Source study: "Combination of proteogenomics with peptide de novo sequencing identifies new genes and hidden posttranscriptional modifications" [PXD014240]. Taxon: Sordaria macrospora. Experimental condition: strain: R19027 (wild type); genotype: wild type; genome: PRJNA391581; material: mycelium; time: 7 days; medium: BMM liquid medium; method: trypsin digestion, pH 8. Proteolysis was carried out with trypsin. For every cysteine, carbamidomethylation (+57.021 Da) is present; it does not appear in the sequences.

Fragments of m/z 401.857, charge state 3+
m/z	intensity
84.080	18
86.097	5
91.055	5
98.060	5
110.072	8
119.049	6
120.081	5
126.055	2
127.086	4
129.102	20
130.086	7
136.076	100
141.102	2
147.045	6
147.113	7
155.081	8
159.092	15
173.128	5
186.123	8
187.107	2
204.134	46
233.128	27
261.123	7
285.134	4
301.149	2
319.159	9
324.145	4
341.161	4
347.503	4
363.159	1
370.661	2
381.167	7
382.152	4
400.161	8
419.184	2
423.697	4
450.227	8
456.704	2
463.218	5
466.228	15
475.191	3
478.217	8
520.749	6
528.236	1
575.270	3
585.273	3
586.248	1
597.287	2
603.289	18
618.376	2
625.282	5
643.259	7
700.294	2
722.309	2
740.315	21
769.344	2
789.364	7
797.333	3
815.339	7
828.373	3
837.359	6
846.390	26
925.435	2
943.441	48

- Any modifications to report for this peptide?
  No, none.

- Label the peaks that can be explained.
  147.113 y1 +K; 204.134 y2 +G; 319.159 y3 +D; 466.228 y4 +F; 603.289 y5 +H; 789.364 y6 +W; 846.390 y7 +G; 423.697 y7 2+; 943.441 y8 +P; 520.749 y9 2+ +P; 347.503 y9 3+; 261.123 b2 +YP; 129.102 y1-H2O; 130.086 y1-NH3; 186.123 y2-H2O; 187.107 y2-NH3; 301.149 y3-H2O; 585.273 y5-H2O; 828.373 y7-H2O; 925.435 y8-H2O; 463.218 y8-H2O 2+; 233.128 a2; 127.086 int(PG-CO); 155.081 int(PG); 285.134 int(HF); 324.145 int(WH); 341.161 int(PGW); 381.167 int(GWH); 400.161 int(HFD); 478.217 int(PGWH); 528.236 int(GWHF); 575.270 int(PPGWH); 740.315 int(PGWHFD); 84.080 imm K-NH3; 110.072 imm H; 120.081 imm F; 136.076 imm Y; 159.092 imm W

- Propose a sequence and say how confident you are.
  YPPGWHFDGK [0.99]